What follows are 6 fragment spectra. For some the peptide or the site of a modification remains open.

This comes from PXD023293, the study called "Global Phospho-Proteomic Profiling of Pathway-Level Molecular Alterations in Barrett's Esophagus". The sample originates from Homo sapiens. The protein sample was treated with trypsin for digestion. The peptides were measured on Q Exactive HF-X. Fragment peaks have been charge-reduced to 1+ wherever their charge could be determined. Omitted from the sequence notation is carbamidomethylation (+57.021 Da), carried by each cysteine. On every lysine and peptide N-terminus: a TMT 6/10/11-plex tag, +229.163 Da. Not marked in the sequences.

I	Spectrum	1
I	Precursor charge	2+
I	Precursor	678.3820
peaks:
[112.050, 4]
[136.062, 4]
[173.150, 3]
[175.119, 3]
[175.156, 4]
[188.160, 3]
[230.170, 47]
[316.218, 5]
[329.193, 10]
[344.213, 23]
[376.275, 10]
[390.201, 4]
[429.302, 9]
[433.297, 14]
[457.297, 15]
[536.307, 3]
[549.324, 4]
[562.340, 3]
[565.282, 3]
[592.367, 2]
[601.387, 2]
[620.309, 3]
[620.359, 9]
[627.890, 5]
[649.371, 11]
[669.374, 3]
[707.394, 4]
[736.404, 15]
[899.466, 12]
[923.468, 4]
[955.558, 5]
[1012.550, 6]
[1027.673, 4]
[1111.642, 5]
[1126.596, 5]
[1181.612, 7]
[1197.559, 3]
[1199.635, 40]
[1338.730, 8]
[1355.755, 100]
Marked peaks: {"376.275": "y1 +K", "433.297": "y2 +G", "562.340": "y3 +E", "649.371": "y4 +S", "736.404": "y5 +S", "899.466": "y6 +Y", "1012.550": "y7 +L", "344.213": "b1 +N", "457.297": "b2 +L", "620.359": "b3 +Y", "707.394": "b4 +S", "923.468": "b6 +SE", "316.218": "a1", "429.302": "a2", "592.367": "a3", "669.374": "precursor-H2O^2+", "1355.755": "precursor", "230.170": "cleaved tag"}
Possible sequences:
- NLYSSEGK (confidence 99%)
Intensity explained: 69%

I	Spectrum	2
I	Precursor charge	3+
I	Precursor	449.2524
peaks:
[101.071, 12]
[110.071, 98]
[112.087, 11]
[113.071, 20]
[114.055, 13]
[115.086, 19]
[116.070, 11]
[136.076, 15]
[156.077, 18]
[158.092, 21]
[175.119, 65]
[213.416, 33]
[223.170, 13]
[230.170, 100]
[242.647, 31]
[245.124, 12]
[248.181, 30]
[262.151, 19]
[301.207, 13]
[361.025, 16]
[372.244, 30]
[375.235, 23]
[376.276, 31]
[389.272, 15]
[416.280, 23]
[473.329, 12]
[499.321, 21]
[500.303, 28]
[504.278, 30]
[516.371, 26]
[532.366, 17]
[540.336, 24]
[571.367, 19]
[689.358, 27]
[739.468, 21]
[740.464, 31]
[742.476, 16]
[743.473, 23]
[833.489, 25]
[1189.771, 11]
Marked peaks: {"175.119": "y1 +R", "262.151": "y2 +S", "375.235": "y3 +L", "504.278": "y4 +E", "689.358": "y6 +GQ", "301.207": "b1 +A", "372.244": "b2 +A", "500.303": "b3 +Q", "158.092": "y1-NH3", "245.124": "y2-NH3", "101.071": "imm(Q)", "112.087": "imm(R-NH3)", "230.170": "cleaved tag"}
Possible sequences:
- AAQRGQELSR via the M+1 peak (confidence 45%)
- AAQ(+0.98)RGQELSR (confidence 25%)
- AAQRGQ(+0.98)ELSR (confidence 20%)
Either deamidation, or the instrument picked a heavier isotope.

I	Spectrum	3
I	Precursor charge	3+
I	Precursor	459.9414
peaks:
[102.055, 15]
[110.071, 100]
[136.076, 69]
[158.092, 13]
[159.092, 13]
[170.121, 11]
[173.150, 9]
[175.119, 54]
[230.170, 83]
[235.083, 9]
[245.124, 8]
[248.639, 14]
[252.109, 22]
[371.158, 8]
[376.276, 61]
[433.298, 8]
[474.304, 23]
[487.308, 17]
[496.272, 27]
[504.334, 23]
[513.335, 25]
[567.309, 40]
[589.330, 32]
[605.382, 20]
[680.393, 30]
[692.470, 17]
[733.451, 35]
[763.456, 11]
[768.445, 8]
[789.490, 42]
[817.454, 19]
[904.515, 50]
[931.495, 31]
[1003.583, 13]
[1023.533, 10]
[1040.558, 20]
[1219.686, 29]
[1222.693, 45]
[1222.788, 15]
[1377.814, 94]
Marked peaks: {"175.119": "y1 +R", "474.304": "y4 +VLS", "589.330": "y5 +D", "789.490": "b3 +SKN(+0.98)", "904.515": "b4 +D", "1003.583": "b5 +V", "158.092": "y1-NH3", "245.124": "y2-NH3", "1377.814": "precursor", "230.170": "cleaved tag"}
Possible sequences:
- SKN(+0.98)DVLSR (confidence 98%)
Intensity explained: 35%

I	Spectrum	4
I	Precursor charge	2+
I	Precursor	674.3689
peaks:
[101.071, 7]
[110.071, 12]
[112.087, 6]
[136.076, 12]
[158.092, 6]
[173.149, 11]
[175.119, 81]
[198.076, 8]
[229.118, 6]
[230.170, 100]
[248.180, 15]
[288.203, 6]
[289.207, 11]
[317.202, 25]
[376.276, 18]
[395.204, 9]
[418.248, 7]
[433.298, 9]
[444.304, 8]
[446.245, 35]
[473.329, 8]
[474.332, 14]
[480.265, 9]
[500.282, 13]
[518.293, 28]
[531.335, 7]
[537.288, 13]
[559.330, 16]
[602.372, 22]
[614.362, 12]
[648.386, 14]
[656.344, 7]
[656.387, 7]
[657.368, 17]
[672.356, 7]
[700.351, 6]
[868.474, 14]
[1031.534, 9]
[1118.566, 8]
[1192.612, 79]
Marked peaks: {"376.276": "y1 +K", "433.298": "y2 +G", "648.386": "y5 +GGT", "868.474": "y7 +GY", "1031.534": "y8 +Y", "317.202": "b1 +S", "480.265": "b2 +Y", "537.288": "b3 +G", "700.351": "b4 +Y", "289.207": "a1", "672.356": "a4", "136.076": "imm(Y)", "230.170": "cleaved tag"}
Possible sequences:
- SYGYGGTGK (confidence 99%)
Intensity explained: 35%

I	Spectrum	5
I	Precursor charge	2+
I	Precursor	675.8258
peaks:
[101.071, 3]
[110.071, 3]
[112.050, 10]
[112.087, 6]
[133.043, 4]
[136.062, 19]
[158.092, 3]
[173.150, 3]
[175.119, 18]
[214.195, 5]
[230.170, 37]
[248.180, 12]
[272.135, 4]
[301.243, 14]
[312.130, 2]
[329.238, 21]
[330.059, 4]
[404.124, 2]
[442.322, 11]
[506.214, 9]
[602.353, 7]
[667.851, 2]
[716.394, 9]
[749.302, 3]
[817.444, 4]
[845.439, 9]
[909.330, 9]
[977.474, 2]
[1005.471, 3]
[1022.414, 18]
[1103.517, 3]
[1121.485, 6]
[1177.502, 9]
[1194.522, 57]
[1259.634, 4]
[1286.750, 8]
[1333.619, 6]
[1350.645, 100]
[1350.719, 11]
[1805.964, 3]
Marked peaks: {"175.119": "y1 +R", "506.214": "y4 +CGN", "749.302": "y6 +NE", "909.330": "y7 +C", "1022.414": "y8 +L", "329.238": "b1 +V", "442.322": "b2 +L", "602.353": "b3 +C", "716.394": "b4 +N", "845.439": "b5 +E", "1005.471": "b6 +C", "158.092": "y1-NH3", "272.135": "y2-NH3", "301.243": "a1", "817.444": "a5", "977.474": "a6", "1350.645": "precursor", "404.124": "internal CNE", "112.087": "imm(R-NH3)", "133.043": "imm(C(cam))", "230.170": "cleaved tag"}
Possible sequences:
- VLCNECGNR (confidence 99%)
Intensity explained: 63%

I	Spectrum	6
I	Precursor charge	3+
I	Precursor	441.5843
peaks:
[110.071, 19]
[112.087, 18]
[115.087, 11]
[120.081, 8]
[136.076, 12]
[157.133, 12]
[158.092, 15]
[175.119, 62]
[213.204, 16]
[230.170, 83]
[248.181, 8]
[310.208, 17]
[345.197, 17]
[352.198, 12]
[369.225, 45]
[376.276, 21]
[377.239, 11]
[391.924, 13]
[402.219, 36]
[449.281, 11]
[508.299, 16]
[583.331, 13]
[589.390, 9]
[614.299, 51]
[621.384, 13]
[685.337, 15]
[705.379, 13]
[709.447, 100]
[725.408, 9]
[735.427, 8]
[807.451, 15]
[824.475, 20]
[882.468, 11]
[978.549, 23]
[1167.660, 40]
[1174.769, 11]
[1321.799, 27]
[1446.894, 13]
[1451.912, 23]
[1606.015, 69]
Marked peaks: {"175.119": "y1 +R", "369.225": "y3 +PP", "709.447": "y6 +ALR", "824.475": "y7 +N(+0.98)", "978.549": "y9 +GP", "345.197": "b1 +D", "402.219": "b2 +G", "614.299": "b4 +PN(+0.98)", "685.337": "b5 +A", "158.092": "y1-NH3", "352.198": "y3-NH3", "508.299": "y4-NH3", "621.384": "y5-NH3", "807.451": "y7-NH3", "112.087": "imm(R-NH3)", "230.170": "cleaved tag"}
Possible sequences:
- DGPN(+0.98)ALRPPR (confidence 99%)
Intensity explained: 57%